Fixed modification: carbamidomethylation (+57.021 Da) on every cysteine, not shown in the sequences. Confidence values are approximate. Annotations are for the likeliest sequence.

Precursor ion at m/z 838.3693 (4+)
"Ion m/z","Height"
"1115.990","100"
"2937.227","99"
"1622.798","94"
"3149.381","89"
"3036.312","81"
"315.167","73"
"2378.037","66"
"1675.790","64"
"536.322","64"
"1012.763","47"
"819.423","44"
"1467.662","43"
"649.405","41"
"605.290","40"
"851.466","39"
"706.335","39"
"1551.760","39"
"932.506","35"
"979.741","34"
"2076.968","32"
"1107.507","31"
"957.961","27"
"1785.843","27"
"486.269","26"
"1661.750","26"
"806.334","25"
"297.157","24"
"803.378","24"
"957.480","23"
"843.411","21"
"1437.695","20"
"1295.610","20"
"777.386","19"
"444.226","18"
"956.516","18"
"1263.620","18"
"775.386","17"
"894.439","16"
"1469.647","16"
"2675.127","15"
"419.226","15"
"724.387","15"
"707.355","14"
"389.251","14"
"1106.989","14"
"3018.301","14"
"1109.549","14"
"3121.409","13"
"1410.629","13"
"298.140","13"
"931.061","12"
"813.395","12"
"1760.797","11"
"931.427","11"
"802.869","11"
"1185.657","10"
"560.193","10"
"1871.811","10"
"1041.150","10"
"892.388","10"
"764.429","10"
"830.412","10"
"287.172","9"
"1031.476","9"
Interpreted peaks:
  389.251 y3 +TIR
  536.322 y4 +F
  649.405 y5 +I
  764.429 y6 +D
  851.466 y7 +S
  1109.549 y9 +EE
  1295.610 y11 +GE
  1410.629 y12 +D
  1467.662 y13 +G
  802.869 y14(2+) +H
  1661.750 y15 +G
  1760.797 y16 +V
  1115.990 y20(2+)
  2378.037 y21 +F
  2675.127 y23 +CH
  892.388 y23(3+)
  2937.227 y25 +FD
  979.741 y25(3+)
  3036.312 y26 +V
  1012.763 y26(3+)
  3149.381 y27 +L
  315.167 b3 +NSL
  1871.811 y17-H2O
  1106.989 y20-H2O(2+)
  3018.301 y26-H2O
  297.157 b3-H2O
  298.140 b3-NH3
  287.172 a3
  560.193 internal FDCH
Putative peptide: NSLVFDCHFPEDEVGHGDGEEESDIFTIR
Chance of being right: 99%
Chemical formula: C144H208N38O53S
Mass error: +0.3 ppm
Bonds covered: 18 of 28
From protein: Complement component 1 Q subcomponent-binding protein, mitochondrial (c1qbp, F1R3F7)
Organism: Danio rerio
Neutral mass: 3349.448 Da
Order taken from the database: N1-S2, F5-D6, C7-H8, P10-E13, G19-E20, T27-R29

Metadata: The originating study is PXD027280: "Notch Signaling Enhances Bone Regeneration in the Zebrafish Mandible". Sample from Danio rerio. Experimental condition: material: regenerating mandible tissue. Protein digestion was performed with trypsin. The data come from Q Exactive HF. Fragment peaks have been charge-reduced to 1+ wherever their charge could be determined.